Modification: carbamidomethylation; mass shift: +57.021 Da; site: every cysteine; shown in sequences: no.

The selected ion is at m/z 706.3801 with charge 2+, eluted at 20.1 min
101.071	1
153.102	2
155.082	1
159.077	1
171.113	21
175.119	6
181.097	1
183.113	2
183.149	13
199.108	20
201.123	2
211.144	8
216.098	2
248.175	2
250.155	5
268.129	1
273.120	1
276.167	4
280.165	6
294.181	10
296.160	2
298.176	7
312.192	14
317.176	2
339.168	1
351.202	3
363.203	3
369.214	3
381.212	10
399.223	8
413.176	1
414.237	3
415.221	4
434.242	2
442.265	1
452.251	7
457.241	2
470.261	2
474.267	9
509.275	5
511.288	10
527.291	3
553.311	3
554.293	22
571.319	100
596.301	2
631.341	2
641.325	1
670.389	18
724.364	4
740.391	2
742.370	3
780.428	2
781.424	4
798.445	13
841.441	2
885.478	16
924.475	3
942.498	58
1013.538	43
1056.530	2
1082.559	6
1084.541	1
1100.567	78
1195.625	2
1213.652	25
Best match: TPLSAGSQVPPTTR [99%]
Calculated monoisotopic mass: 1410.7467 Da | Mass error: -0.7 ppm | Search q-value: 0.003 | Species: Acanthamoeba castellanii | Observed mass: 1410.746 Da
Fragment matches:
y5	571.319
y11	1100.567
y9	942.498
y10	1013.538
y12	1213.652
y5-NH3	554.293
a2	171.113
b2	199.108
y6	670.389
y8	885.478
b3	312.192
internal-PL-CO	183.149
y7	798.445
b4-H2O	381.212
b3-H2O	294.181
y4	474.267
internal-PL	211.144
b4	399.223
internal-PLS	298.176
b5-H2O	452.251
y11-H2O	1082.559
internal-PLS-H2O	280.165
y1	175.119
b6-H2O	509.275
b8-H2O	724.364
y7-NH3	781.424
y2	276.167
b8	742.370
internal-PLSA	369.214
y5-H2O	553.311
b5	470.261
y4-NH3	457.241
internal-LS-H2O	183.113
b7-H2O	596.301
internal-LS	201.123
b9	841.441
internal-PPT	296.160
y7-H2O	780.428
y8-H2O++	434.242
internal-SQ	216.098
internal-SA	159.077
a5	442.265
b2-H2O	181.097
internal-GSQ	273.120
Q immonium	101.071

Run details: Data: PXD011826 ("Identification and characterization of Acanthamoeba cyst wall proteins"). Sample origin: Acanthamoeba castellanii str. Neff. The sample: strain: Neff; material: purified mature cyst walls. Peptides were generated by digestion with trypsin.